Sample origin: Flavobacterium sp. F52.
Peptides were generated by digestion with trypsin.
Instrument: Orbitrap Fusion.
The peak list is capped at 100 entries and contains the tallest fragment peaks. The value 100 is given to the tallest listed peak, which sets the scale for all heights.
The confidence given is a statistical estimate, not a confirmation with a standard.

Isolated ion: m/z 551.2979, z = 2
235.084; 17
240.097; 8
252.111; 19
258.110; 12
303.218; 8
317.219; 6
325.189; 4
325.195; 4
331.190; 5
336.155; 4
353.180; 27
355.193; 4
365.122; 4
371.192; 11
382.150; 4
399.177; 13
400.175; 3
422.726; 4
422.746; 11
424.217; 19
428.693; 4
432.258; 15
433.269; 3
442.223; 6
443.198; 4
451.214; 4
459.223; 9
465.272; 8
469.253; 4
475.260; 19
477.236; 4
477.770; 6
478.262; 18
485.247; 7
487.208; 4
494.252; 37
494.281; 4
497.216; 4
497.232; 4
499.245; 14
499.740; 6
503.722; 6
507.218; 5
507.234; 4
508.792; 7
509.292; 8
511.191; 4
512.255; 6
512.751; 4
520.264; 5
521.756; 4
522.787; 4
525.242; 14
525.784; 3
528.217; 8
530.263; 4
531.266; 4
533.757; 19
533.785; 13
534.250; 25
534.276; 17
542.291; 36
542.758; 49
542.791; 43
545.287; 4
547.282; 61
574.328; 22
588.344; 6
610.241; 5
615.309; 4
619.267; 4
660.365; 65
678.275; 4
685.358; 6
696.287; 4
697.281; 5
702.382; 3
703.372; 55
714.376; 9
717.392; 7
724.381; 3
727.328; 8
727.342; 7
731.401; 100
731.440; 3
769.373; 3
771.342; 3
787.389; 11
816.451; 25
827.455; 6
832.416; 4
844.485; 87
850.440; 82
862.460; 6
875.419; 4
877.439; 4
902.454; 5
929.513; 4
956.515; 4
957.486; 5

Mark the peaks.
y6 731.401; y7 844.485; y5 660.365; y4 547.282; precursor-H2O^2+ M+1 542.791; precursor-H2O^2+ 542.291; b3-H2O 353.180; b4-H2O 424.217; y8-NH3^2+ 478.262; y3 432.258; b2 258.110; y7^2+ 422.746; b3 371.192; y6-NH3 714.376; b2-H2O 240.097; y8-H2O^2+ 477.770; y7-NH3 827.455; b4 442.223

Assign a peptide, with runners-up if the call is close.
- EQLAIDEKR - 0.99